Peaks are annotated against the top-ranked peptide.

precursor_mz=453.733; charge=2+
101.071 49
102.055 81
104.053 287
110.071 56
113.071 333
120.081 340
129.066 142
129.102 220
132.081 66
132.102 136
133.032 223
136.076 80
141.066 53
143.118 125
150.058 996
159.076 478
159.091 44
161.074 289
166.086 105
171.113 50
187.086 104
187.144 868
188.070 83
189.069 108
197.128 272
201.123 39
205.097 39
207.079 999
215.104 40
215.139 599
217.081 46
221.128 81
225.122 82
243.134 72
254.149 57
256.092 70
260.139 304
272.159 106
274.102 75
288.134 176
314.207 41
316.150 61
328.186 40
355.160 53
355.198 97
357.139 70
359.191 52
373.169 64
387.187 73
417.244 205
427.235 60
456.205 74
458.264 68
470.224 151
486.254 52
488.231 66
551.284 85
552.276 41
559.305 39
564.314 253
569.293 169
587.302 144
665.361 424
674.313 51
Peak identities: 150.058 is y1; 207.079 is y2; 215.139 is b2; 314.207 is b3; 587.302 is b6; 189.069 is y2-H2O; 674.313 is y7-H2O; 197.128 is b2-H2O; 569.293 is b6-H2O; 187.144 is a2; 559.305 is a6; 141.066 is internal-TG-H2O; 143.118 is internal-GI-CO; 159.076 is internal-TG; 171.113 is internal-GI; 215.104 is internal-VD; 217.081 is internal-DT; 254.149 is internal-TGI-H2O; 256.092 is internal-DTG-H2O; 272.159 is internal-TGI; 274.102 is internal-DTG; 316.150 is internal-VDT; 328.186 is internal-IVD; 373.169 is internal-VDTG; 387.187 is internal-DTGI; 104.053 is Imm-M
What it could be:
* TIVDTGIGM, 50%
* TLVDTGIGM, 50%

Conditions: The sample comes from Homo sapiens. Conditions of this sample: material: prefrontal cortex, sarkosyl-insoluble filament extract; clinical group: FTLD-TDP type C; extract: sarkosyl-insoluble, chymotrypsin digest; fraction: 2. Proteins were digested with chymotrypsin. How were the spectra acquired? On Q Exactive Plus, using HCD.